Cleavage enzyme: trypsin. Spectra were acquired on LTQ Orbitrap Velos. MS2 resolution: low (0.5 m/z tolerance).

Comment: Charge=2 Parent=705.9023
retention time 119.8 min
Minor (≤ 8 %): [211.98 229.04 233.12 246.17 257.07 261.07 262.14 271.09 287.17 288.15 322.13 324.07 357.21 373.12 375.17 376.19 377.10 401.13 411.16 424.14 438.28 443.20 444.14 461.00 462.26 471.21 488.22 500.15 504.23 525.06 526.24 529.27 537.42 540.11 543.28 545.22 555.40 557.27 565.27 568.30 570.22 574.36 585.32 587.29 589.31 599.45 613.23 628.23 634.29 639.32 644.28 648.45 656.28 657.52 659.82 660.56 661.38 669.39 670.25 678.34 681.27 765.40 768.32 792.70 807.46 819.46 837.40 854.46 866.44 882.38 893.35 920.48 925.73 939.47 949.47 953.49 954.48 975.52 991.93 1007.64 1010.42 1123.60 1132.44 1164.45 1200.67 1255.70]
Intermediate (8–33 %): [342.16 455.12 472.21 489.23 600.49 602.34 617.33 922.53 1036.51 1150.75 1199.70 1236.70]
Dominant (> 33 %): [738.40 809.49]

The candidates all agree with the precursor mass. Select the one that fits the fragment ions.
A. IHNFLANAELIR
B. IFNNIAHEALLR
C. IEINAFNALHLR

The answer is B, IFNNIAHEALLR. b and y ions with a match: 5 for A, 17 for B and 5 for C.

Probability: 0.99
Fragment annotation: a2 233.12, b2 261.07, y2 288.15, b3-H2O 357.21, b3 375.17, b4-H2O 471.21, b4-NH3 or y4 472.21, b4 489.23, a5 574.36, b5-NH3 585.32, b5 602.34, b6-NH3 656.28, y6 738.40, y7 809.49, y8 922.53, b8 939.47, b9 1010.42, y9 1036.51, b10 1123.60, y10 1150.75, b11 1236.70